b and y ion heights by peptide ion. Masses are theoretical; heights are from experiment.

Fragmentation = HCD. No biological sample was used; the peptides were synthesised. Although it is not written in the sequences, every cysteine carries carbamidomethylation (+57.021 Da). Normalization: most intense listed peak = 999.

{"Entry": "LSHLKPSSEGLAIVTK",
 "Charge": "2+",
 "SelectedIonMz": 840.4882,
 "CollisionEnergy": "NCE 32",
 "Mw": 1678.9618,
 "mz": [147.113,201.123,248.160,338.182,347.229,451.266,460.313,518.775,531.350,575.317,579.361,610.835,667.377,701.456,716.912,740.430,783.946,1036.542,1101.615,1220.663,1229.710,1333.747,1342.794,1432.816],
 "intensity": [130,30,290,999,170,480,80,40,80,130,150,340,80,70,20,100,40,30,829,150,300,130,70,50],
 "assignment": ["y1","b2","y2","b3","y3","b4","y4","b10²⁺","y5","b11²⁺","b5","b12²⁺","b13²⁺","y7","b14²⁺","y14²⁺","y15²⁺","b10","y11","b12","y12","b13","y13","b14"]}

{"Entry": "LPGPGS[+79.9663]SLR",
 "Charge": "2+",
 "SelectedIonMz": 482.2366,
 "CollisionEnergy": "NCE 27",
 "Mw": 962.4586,
 "mz": [175.119,211.144,268.166,288.203,348.657,425.695,599.255,696.308,753.329,850.382],
 "intensity": [60,110,50,130,170,999,70,100,240,90],
 "assignment": ["y1","b2","b3","y2","y6²⁺","y8²⁺","y5","y6","y7","y8"]}

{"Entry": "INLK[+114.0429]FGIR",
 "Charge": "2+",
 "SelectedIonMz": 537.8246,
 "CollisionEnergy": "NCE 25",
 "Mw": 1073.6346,
 "mz": [175.119,228.134,288.203,341.218,345.224,424.261,481.283,492.293,583.356,734.431,847.515,900.530,961.558],
 "intensity": [200,769,100,190,360,450,609,879,230,729,999,100,400],
 "assignment": ["y1","b2","y2","b3","y3","y6²⁺","y7²⁺","y4","b4","y5","y6","b7","y7"]}

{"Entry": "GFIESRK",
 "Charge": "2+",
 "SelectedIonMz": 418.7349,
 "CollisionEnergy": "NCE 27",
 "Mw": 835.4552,
 "mz": [147.113,205.097,260.148,303.214,316.690,318.181,390.246,519.289,632.373,690.357],
 "intensity": [50,340,10,20,619,80,350,999,929,30],
 "assignment": ["y1","b2","y4²⁺","y2","y5²⁺","b3","y3","y4","y5","b6"]}

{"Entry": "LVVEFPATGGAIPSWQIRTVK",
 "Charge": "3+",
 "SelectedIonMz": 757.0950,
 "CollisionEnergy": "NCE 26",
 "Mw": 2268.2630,
 "mz": [213.160,312.228,441.271,557.822,588.339,706.904,757.428,792.946,841.473,915.007,971.520,979.528,1029.062,1078.597,1114.637,1227.721,1412.801],
 "intensity": [280,70,90,30,60,50,160,40,999,340,20,250,410,10,130,10,10],
 "assignment": ["b2","b3","b4","y9²⁺","b5","y13²⁺","y14²⁺","y15²⁺","y16²⁺","y17²⁺","b10","y18²⁺","y19²⁺","y20²⁺","y9","y10","y13"]}

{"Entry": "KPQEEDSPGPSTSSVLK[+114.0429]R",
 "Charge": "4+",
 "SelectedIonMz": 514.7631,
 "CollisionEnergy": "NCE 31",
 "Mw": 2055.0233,
 "mz": [175.119,226.155,265.674,315.208,354.214,358.724,363.540,364.167,407.682,414.898,417.257,456.209,483.256,484.720,496.280,530.341,544.807,573.317,612.299,621.844,629.409,665.360,716.441,722.873,727.326,803.473,814.358,904.521,968.432,991.553,1145.627],
 "intensity": [140,140,140,70,50,30,40,40,80,60,509,30,90,40,30,999,529,220,150,899,230,50,220,40,460,210,739,170,130,80,50],
 "assignment": ["y1","b2","y3²⁺","y4²⁺","b3","y5²⁺","y9³⁺","b6²⁺","b7²⁺","y11³⁺","y2","b8²⁺","b4","b9²⁺","y8²⁺","y3","y9²⁺","y10²⁺","b5","y11²⁺","y4","y12²⁺","y5","y13²⁺","b6","y6","b7","y7","b9","y8","y10"]}

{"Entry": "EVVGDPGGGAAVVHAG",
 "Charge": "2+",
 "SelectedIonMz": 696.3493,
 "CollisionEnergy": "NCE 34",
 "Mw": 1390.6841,
 "mz": [229.118,284.135,328.187,383.204,385.208,446.735,482.272,500.235,504.249,553.309,582.294,624.346,654.309,681.368,738.389,795.411,892.464,1007.490,1064.512,1163.580],
 "intensity": [969,490,80,280,40,759,190,60,40,110,20,50,10,70,140,240,999,50,180,70],
 "assignment": ["b2","y3","b3","y4","b4","y11²⁺","y5","b5","y12²⁺","y6","y14²⁺","y7","b7","y8","y9","y10","y11","y12","y13","y14"]}

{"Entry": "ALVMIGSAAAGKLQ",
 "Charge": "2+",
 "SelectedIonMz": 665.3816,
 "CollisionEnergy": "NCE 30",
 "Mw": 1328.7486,
 "mz": [147.076,185.128,260.160,284.197,388.255,415.237,445.277,458.267,516.314,528.321,585.343,587.351,658.388,672.375,743.412,745.420,802.442,885.486,915.526,1046.566,1145.635,1183.687],
 "intensity": [529,490,190,999,130,430,320,30,280,70,40,320,180,30,30,220,829,40,340,200,40,40],
 "assignment": ["y1","b2","y2","b3","y3","b4","y4","y10²⁺","y5","b5","b6","y6","y7","b7","b8","y8","y9","b10","y10","y11","y12","b13"]}

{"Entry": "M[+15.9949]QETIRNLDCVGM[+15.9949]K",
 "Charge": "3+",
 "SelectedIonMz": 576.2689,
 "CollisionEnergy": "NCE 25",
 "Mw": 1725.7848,
 "mz": [147.113,276.101,351.170,388.192,405.144,445.213,554.766,559.269,610.269,611.308,661.831,717.329,725.296,726.353,790.382],
 "intensity": [125,250,83,42,83,42,125,125,125,125,624,83,166,999,291],
 "assignment": ["y1","b2","y3","b6²⁺","b3","b7²⁺","y9²⁺","b9²⁺","y5","y10²⁺","y11²⁺","b12²⁺","y6","y12²⁺","y13²⁺"]}

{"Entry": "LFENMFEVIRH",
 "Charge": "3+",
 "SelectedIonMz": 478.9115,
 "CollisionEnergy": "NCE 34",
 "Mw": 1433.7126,
 "mz": [156.077,261.160,262.669,312.178,327.190,390.202,400.724,425.262,466.245,523.266,524.330,587.787,653.373,661.322,800.441,931.482,1045.525,1174.567],
 "intensity": [639,250,50,350,20,50,80,529,40,90,739,60,999,40,849,280,210,30],
 "assignment": ["y1","b2","y4²⁺","y2","y5²⁺","b3","y6²⁺","y3","y7²⁺","y8²⁺","y4","y9²⁺","y5","y10²⁺","y6","y7","y8","y9"]}

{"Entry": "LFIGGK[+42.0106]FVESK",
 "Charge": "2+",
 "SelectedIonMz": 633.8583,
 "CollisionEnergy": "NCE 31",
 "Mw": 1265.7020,
 "mz": [147.113,234.145,261.160,363.187,374.244,431.265,462.256,503.782,577.316,609.324,779.430,836.451,893.473,1006.557,1153.625],
 "intensity": [40,100,669,100,20,10,80,240,20,140,60,180,999,589,90],
 "assignment": ["y1","y2","b2","y3","b3","b4","y4","y9²⁺","y10²⁺","y5","y6","y7","y8","y9","y10"]}

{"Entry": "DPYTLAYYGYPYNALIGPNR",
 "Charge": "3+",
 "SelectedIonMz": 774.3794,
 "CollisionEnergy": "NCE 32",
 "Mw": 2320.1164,
 "mz": [175.119,213.087,278.664,376.150,386.215,443.236,477.198,556.320,557.804,590.282,639.336,661.319,669.404,740.441,824.383,854.484,987.446,1017.548,1044.467,1114.600,1207.531,1334.685],
 "intensity": [120,70,20,90,200,999,110,709,180,100,20,270,370,240,200,370,60,140,140,330,80,20],
 "assignment": ["y1","b2","y5²⁺","b3","y3","y4","b4","y5","y10²⁺","b5","y11²⁺","b6","y6","y7","b7","y8","b8","y9","b9","y10","b10","y12"]}